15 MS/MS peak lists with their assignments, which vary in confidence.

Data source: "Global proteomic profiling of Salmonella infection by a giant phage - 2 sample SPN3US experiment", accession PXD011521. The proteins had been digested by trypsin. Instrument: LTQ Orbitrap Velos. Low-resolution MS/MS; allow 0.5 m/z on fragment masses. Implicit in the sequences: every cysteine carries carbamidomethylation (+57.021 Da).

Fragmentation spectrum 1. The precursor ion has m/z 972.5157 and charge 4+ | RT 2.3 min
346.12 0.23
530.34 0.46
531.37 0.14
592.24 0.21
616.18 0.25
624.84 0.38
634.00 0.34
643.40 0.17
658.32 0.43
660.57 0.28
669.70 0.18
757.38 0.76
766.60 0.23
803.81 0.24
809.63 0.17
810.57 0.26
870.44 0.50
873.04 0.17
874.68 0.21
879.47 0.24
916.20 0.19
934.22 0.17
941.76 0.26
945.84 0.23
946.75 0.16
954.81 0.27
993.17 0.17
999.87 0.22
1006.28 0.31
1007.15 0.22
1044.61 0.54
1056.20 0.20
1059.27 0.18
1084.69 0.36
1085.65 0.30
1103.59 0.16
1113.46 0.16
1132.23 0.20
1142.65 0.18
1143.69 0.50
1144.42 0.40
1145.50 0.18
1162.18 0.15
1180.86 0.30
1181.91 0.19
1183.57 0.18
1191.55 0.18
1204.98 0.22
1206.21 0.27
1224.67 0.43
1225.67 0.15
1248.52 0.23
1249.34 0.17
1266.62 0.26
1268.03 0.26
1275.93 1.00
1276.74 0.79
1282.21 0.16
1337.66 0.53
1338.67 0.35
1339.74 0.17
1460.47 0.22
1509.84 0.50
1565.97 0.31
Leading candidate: unidentified

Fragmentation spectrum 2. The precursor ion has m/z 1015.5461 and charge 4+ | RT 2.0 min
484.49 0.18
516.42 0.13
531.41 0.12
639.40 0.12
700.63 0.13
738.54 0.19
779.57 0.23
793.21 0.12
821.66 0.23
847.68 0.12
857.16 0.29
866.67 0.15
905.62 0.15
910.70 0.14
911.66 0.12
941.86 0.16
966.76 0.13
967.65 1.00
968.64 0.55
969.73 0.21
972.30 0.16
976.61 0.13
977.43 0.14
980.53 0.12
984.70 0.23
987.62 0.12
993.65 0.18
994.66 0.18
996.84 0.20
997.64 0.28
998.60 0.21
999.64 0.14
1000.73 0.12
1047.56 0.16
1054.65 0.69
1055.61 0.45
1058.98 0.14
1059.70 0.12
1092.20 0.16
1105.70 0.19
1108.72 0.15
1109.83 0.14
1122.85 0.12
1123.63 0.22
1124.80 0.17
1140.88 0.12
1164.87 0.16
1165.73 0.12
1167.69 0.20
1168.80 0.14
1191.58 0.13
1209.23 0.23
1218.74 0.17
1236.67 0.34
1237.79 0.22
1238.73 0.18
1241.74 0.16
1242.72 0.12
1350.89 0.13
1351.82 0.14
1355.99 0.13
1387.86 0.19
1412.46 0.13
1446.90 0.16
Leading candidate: EVPEAIVGAGTVLNPQQLAEVTEAGAQFAISPGLTEPLLK as its M+1 isotope
Match confidence: moderate
Labelled peaks:
967.65	y9
1054.65	y10
968.64	y9+i
1055.61	y10+i
1236.67	b13
857.16	y17(2+)
821.66	y16(2+)
1209.23	b24(2+)
1123.63	b12
1167.69	y11
738.54	b7
1238.73	y12
484.49	y9(2+)
1218.74	b13-H2O
1124.80	b12+i
972.30	y19(2+)
1351.82	b14+i
1168.80	y11+i
1350.89	b14
639.40	b6
793.21	y15(2+)

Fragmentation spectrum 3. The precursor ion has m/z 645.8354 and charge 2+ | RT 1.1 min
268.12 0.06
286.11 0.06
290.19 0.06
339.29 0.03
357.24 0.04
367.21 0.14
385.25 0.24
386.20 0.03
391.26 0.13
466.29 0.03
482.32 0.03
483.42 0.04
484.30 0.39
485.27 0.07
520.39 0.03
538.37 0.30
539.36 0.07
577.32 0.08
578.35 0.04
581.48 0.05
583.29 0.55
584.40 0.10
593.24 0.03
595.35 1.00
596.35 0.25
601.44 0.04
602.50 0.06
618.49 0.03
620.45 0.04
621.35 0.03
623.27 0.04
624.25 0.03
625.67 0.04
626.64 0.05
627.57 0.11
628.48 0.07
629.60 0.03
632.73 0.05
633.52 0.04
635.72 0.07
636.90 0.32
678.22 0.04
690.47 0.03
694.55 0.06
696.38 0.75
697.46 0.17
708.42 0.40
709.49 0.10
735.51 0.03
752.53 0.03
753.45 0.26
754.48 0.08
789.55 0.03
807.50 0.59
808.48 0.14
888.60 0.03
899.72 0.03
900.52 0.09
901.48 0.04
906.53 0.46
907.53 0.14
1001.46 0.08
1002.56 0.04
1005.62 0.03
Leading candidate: (+26)-DGSVVVLGFTDR
Match confidence: strong
Calculated monoisotopic mass: 1289.6616 Da | Precursor error: -4.1 ppm | Share of listed intensity explained: 86%
Labelled peaks:
595.35	y5
696.38	b7
807.50	y7
583.29	b6
906.53	y8
708.42	y6
484.30	b5
636.90	prec-H2O(2+)
538.37	y4
753.45	b8
596.35	y5+i
385.25	b4
697.46	b7+i
907.53	y8+i
808.48	y7+i
367.21	b4-H2O
391.26	y3
709.49	y6+i
584.40	b6+i
900.52	b9
577.32	y5-H2O
754.48	b8+i
485.27	b5+i
539.36	y4+i
290.19	y2
286.11	b3
268.12	b3-H2O
357.24	a4
901.48	b9+i
789.55	y7-H2O
888.60	y8-H2O
386.20	b4+i
1005.62	y9
735.51	b8-H2O
520.39	y4-H2O
690.47	y6-H2O
466.29	b5-H2O

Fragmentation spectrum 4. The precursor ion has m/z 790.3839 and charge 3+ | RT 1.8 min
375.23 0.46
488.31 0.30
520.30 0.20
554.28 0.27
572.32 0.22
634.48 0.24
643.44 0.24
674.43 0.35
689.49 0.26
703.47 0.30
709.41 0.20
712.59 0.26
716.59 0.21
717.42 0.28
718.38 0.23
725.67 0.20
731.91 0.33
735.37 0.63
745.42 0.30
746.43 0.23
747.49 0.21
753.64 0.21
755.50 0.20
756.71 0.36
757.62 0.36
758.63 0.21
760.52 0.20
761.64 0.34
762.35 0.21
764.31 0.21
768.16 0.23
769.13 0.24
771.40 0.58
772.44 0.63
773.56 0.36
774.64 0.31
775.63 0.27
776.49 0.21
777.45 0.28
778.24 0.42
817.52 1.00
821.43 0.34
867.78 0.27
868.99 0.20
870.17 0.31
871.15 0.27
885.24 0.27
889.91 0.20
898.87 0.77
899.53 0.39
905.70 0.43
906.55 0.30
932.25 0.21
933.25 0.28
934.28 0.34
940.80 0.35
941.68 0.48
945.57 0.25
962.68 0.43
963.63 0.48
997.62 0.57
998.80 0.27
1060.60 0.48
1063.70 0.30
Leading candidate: EIEAEYPISITGMLM(ox)DAIEAR as its M+1 isotope
Match confidence: strong
Alternative assignments: EIEAEYPISITGM(ox)LMDAIEAR as its M+1 isotope [very weak]
Calculated monoisotopic mass: 2367.1338 Da | Share of listed intensity explained: 34%
Labelled peaks for the leading candidate:
817.52	y15(2+)
898.87	y16(2+)
735.37	b6
997.62	b18(2+)
963.63	y17(2+)
375.23	y3
905.70	b16(2+)
674.43	y6
821.43	y7
488.31	y4
1063.70	y19(2+)
554.28	b5-H2O
712.59	y13(2+)
945.57	b8
643.44	b12-H2O(2+)
769.13	y14(2+)
572.32	b5

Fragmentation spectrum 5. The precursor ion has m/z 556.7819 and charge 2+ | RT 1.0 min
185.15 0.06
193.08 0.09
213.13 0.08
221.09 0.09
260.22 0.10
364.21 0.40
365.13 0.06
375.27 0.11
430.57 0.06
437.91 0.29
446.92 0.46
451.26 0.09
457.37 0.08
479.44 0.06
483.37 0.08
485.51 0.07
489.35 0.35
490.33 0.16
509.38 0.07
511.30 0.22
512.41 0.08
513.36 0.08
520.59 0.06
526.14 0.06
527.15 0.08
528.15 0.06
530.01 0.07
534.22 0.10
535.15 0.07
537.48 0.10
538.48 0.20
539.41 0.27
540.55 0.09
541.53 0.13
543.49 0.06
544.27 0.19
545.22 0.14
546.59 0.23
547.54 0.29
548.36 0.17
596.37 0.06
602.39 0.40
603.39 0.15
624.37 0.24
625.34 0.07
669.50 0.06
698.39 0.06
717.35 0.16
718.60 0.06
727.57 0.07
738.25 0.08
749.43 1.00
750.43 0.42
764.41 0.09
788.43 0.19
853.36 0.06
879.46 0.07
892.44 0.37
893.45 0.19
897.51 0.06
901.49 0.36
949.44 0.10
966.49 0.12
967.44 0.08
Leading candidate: GYE(me)FINDIK
Match confidence: strong
Calculated monoisotopic mass: 1111.5550 Da | Precursor error: -5.1 ppm | Share of listed intensity explained: 54%
Labelled peaks:
749.43	y6
446.92	y7(2+)
750.43	y6+i
602.39	y5
364.21	b3
892.44	y7
489.35	y4
624.37	b5
511.30	b4
893.45	y7+i
490.33	y4+i
603.39	y5+i
966.49	b8
375.27	y3
260.22	y2
949.44	b8-NH3
221.09	b2
193.08	a2
512.41	b4+i
967.44	b8+i
738.25	b6
625.34	b5+i
365.13	b3+i
596.37	a5
853.36	b7

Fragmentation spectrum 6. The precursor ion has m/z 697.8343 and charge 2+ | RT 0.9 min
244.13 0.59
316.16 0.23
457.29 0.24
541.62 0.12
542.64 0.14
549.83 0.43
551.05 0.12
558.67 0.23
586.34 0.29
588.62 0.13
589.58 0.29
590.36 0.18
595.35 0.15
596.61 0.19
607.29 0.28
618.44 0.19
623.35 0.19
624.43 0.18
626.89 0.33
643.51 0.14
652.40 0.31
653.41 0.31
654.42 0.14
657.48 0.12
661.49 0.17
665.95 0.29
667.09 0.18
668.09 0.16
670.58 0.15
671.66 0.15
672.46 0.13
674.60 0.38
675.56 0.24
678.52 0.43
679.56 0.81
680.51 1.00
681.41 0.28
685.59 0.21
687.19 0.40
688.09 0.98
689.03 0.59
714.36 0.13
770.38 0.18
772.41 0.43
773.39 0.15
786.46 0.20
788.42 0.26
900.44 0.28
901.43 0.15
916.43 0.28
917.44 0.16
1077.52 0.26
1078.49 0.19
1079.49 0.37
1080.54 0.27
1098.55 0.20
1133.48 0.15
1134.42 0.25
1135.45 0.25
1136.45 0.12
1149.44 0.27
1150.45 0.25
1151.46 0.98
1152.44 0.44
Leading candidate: TDVYQW(ox)ENVPK
Match confidence: moderate
Labelled peaks:
1151.46	b9
244.13	y2
1152.44	b9+i
1079.49	y8
586.34	y5
916.43	y7
607.29	b5
1080.54	y8+i
788.42	y6
1134.42	b9-NH3
457.29	y4
316.16	b3
770.38	y6-H2O
917.44	y7+i
1133.48	b9-H2O

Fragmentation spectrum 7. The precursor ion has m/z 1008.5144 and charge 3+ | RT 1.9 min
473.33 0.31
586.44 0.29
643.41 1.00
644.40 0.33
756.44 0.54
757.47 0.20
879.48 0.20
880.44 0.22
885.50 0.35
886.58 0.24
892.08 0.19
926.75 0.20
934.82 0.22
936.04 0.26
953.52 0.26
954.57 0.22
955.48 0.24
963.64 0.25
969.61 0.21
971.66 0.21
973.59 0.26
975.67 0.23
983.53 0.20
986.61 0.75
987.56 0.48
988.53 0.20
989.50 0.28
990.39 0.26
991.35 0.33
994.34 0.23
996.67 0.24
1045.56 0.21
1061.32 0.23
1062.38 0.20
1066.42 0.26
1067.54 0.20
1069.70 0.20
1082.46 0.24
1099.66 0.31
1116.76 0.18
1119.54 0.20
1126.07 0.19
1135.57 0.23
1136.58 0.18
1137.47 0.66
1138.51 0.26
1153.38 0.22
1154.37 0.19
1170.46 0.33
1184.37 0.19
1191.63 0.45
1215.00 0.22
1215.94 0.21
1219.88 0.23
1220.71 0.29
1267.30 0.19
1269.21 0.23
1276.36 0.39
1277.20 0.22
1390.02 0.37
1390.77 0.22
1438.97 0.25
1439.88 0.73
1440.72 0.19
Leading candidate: TTAAACLM(diox)TEAPSFANLAALTELGIQVVK
Match confidence: very weak
Labelled peaks:
643.41	y6
986.61	y9
756.44	y7
987.56	y9+i
1276.36	b25(2+)
1390.02	b27(2+)
885.50	y8
644.40	y6+i
1099.66	y10
473.33	y4
586.44	y5
953.52	b9
936.04	y18(2+)
886.58	y8+i
1082.46	b10
1219.88	b24(2+)
1153.38	b11
971.66	y19(2+)
757.47	y7+i
1154.37	b11+i
892.08	b17(2+)
1267.30	b25-H2O(2+)

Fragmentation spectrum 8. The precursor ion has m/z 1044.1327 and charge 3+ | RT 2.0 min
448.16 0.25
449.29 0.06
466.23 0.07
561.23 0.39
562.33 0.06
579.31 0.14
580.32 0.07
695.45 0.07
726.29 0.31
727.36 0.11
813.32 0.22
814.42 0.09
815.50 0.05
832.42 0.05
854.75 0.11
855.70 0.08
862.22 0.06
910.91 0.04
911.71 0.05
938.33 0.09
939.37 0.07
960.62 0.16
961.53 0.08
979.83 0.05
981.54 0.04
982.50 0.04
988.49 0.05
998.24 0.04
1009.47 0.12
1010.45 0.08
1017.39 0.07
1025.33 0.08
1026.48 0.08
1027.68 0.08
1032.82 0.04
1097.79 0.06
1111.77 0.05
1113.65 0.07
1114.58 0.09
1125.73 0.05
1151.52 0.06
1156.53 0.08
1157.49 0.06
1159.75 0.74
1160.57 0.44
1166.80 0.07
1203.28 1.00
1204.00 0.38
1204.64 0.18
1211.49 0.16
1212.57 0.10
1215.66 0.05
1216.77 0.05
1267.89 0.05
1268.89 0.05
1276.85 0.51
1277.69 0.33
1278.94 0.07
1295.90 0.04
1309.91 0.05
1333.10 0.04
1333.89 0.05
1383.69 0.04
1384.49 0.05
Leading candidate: GGDITLFSPSDVPGLYDAFFADQDEFER and a sodium ion in place of a proton (+21.982 Da), position not fixed by the fragments
Match confidence: strong
Labelled peaks:
1203.28	y21(2+)
1159.75	y20(2+)
1276.85	y22(2+)
561.23	b6-H2O
726.29	b7
448.16	b5-H2O
813.32	b8
1211.49	b12
960.62	y16(2+)
579.31	b6
1009.47	y8
727.36	b7+i
1212.57	b12+i
814.42	b8+i
938.33	y7
1156.53	y9
1010.45	y8+i
466.23	b5
939.37	y7+i
449.29	b5-H2O+i
562.33	b6-H2O+i
1157.49	y9+i
1333.10	y23(2+)
1383.69	y24(2+)

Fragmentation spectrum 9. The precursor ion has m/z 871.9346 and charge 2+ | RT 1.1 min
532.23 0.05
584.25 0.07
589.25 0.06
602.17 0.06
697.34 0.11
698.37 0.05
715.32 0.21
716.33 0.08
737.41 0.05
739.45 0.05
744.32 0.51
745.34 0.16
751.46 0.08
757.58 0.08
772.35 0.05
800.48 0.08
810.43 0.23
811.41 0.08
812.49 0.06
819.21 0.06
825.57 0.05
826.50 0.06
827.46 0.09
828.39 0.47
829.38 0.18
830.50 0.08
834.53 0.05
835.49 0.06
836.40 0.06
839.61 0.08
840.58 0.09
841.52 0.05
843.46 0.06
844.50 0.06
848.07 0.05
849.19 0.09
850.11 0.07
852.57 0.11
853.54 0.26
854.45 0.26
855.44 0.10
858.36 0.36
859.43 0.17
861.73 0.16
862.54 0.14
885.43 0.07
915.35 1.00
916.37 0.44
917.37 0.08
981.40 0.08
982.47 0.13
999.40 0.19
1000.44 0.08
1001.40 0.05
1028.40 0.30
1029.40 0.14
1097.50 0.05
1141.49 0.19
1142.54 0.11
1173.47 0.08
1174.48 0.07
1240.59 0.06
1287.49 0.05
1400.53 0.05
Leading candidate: GIATCVLLGNPDEIN(deam)R
Match confidence: strong
Calculated monoisotopic mass: 1741.8669 Da | Precursor error: -7.0 ppm | Share of listed intensity explained: 68%
Labelled peaks:
915.35	y8
744.32	y6
828.39	b8
916.37	y8+i
858.36	y7
1028.40	y9
810.43	b8-H2O
715.32	b7
999.40	b10
1141.49	y10
829.38	b8+i
859.43	y7+i
745.34	y6+i
1029.40	y9+i
982.47	b10-NH3
697.34	b7-H2O
1142.54	y10+i
811.41	b8-H2O+i
751.46	y13(2+)
1000.44	b10+i
800.48	a8
981.40	b10-H2O
716.33	b7+i
584.25	b6-H2O
885.43	b9
602.17	b6
843.46	y15(2+)
1240.59	y11
698.37	b7-H2O+i
532.23	y4
1400.53	y12

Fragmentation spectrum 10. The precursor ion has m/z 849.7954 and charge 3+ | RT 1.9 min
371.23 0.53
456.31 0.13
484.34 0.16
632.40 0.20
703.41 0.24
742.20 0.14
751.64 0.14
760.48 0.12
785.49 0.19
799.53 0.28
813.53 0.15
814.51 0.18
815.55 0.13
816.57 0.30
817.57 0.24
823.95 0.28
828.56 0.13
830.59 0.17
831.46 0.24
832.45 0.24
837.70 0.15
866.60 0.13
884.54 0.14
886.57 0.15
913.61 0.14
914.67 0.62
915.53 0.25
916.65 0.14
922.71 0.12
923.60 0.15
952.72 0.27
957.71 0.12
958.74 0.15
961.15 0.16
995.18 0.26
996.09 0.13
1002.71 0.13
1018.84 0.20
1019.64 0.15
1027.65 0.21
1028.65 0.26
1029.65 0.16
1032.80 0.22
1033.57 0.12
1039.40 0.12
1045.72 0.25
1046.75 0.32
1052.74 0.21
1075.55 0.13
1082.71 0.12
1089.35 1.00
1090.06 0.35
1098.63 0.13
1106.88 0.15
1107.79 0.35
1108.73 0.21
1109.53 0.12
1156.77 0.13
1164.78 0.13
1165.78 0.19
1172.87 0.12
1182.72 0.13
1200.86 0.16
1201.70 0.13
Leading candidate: AISIAP(ox)DFDYALVQIDGQAVILAK
Match confidence: very weak
Alternative assignments: AISLAP(ox)DFDYALVQIDGQAVILAK [very weak]
Labelled peaks for the leading candidate:
914.67	y9
1046.75	y19(2+)
799.53	y8
915.53	y9+i
831.46	b8
1052.74	b20(2+)
1027.65	y10
1165.78	b22(2+)
813.53	b8-H2O
456.31	b5

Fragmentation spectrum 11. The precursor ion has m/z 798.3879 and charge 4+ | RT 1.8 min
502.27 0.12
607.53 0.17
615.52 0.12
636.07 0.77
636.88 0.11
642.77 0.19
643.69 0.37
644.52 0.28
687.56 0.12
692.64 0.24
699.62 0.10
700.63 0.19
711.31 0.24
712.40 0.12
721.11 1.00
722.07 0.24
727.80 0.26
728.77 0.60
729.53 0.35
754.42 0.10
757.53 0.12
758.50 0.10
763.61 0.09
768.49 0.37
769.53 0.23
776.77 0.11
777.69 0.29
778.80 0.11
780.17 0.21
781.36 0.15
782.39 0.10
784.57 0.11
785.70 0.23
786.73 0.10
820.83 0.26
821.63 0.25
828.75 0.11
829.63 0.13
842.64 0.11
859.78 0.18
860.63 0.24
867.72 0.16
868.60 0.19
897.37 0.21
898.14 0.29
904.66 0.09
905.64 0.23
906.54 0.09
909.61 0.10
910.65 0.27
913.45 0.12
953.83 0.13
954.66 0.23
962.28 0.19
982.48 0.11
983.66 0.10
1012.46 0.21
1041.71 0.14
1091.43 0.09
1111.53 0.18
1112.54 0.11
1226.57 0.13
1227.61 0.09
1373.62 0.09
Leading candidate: unidentified

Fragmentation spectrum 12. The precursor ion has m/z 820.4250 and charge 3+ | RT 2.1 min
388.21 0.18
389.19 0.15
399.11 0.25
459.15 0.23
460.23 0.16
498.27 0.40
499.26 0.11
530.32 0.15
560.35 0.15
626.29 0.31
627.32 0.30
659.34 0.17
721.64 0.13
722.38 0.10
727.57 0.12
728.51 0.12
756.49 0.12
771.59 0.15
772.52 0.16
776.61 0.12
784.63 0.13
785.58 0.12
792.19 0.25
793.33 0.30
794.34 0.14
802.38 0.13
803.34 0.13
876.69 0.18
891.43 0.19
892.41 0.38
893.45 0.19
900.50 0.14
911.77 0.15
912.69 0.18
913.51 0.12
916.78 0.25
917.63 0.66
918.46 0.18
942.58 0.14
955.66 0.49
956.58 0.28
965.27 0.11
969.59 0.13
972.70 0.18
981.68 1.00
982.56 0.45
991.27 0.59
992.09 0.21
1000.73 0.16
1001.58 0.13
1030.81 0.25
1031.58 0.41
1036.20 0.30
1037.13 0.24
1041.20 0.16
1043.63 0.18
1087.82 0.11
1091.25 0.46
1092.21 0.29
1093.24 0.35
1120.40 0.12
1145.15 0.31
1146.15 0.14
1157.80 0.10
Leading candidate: AVDLVQPFVEGLADIVDM(ox)AAIQ(deam)K
Match confidence: moderate
Labelled peaks:
981.68	y18(2+)
917.63	y17(2+)
498.27	b5
892.41	y8
1145.15	y21(2+)
626.29	b6
793.33	y7
1036.20	b20(2+)
399.11	b4
891.43	b17(2+)
893.45	y8+i
460.23	y4
1000.73	b19(2+)
389.19	y3
794.34	y7+i
784.63	b15(2+)
969.59	b9
1120.40	y10
499.26	b5+i
1087.82	y20(2+)

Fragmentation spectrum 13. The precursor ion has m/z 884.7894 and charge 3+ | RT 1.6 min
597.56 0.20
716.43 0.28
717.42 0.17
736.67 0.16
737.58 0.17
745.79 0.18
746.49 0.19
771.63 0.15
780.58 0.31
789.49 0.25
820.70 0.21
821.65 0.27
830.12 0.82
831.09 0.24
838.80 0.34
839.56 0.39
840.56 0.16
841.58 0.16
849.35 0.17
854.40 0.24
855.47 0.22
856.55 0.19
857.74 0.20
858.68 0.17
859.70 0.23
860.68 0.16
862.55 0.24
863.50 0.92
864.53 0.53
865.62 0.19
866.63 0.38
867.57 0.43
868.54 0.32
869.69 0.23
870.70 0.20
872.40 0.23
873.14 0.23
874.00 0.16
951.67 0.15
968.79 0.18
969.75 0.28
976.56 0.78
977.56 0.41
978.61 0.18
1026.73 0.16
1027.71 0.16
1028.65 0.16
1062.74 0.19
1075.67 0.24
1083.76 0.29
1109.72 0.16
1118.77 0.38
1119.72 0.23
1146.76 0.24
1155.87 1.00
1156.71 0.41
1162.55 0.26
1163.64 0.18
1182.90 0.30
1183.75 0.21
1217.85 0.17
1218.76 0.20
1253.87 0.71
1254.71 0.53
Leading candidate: NNIPVIAQ(deam)HTGADSASVIFDAIQAAK
Match confidence: very weak
Alternative assignments: NN(deam)IPVIAQHTGADSASVIFDAIQAAK [very weak]; N(deam)NIPVIAQHTGADSASVIFDAIQAAK [very weak]
Labelled peaks for the leading candidate:
863.50	y8
830.12	b17-H2O(2+)
976.56	y9
1253.87	b25(2+)
864.53	y8+i
977.56	y9+i
1118.77	b22(2+)
838.80	b17(2+)
780.58	b16-H2O(2+)
1182.90	b23(2+)
716.43	y7
1162.55	y11
789.49	b16(2+)
1075.67	y10
1163.64	y11+i
717.42	y7+i
1026.73	b20(2+)
1109.72	b22-H2O(2+)

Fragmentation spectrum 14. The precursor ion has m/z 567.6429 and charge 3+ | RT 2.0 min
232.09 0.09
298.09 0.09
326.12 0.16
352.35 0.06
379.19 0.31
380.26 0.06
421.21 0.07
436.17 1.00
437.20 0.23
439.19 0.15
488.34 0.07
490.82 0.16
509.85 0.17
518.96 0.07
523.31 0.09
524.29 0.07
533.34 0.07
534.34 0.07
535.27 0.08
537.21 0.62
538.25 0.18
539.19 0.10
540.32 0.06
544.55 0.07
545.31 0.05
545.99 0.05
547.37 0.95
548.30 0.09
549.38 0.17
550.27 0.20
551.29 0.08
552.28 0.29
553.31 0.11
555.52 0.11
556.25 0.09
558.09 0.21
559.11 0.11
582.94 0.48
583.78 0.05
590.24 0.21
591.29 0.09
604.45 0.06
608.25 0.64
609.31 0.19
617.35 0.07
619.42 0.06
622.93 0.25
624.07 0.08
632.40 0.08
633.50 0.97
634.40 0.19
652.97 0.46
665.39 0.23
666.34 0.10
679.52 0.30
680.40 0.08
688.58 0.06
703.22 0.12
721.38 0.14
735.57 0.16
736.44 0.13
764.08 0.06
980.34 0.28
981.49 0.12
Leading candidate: (+26)-EGILLIADEIATGFGR
Match confidence: moderate
Labelled peaks:
436.17	y4
633.50	b12(2+)
547.37	b10(2+)
608.25	y6
537.21	y5
582.94	b11(2+)
652.97	b13-H2O(2+)
379.19	y3
679.52	y13-H2O(2+)
552.28	b5
980.34	b9
622.93	y12-H2O(2+)
437.20	y4+i
665.39	b6
590.24	y6-H2O
609.31	y6+i
538.25	y5+i
490.82	b9(2+)
326.12	b3
735.57	b14(2+)
439.19	b4
721.38	y7
981.49	b9+i
553.31	b5+i
666.34	b6+i
232.09	y2
298.09	a3
591.29	y6-H2O+i
518.96	y10(2+)
421.21	b4-H2O
380.26	y3+i
764.08	b15(2+)
688.58	y13(2+)

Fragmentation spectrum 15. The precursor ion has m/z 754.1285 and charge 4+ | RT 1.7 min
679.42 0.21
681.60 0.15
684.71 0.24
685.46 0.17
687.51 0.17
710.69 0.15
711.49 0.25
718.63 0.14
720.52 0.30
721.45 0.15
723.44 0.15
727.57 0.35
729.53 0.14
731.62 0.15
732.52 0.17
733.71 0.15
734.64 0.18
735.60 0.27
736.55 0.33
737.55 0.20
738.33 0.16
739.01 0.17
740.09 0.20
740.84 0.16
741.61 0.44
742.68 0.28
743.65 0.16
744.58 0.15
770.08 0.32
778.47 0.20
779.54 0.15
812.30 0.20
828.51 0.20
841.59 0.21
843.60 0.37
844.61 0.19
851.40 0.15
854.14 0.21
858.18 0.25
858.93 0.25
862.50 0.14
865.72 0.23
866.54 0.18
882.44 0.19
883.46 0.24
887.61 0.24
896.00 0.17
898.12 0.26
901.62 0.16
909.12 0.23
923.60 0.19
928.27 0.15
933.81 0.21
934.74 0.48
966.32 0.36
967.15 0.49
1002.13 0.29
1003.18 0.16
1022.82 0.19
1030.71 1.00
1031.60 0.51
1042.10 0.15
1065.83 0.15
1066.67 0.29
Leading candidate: VN(deam)NIGEIAAAGADMFVAGSAIFDKPDYKK
Match confidence: weak
Alternative assignments: VNN(deam)IGEIAAAGADMFVAGSAIFDKPDYKK [weak]; VNNIGEIAAAGADMFVAGSAIFDKPDYKK as its M+1 isotope [very weak]
Labelled peaks for the leading candidate:
1030.71	y19(2+)
843.60	y15(2+)
770.08	y14(2+)
720.52	y13(2+)
1002.13	y18(2+)
883.46	b9
909.12	y16(2+)
812.30	b8
778.47	y6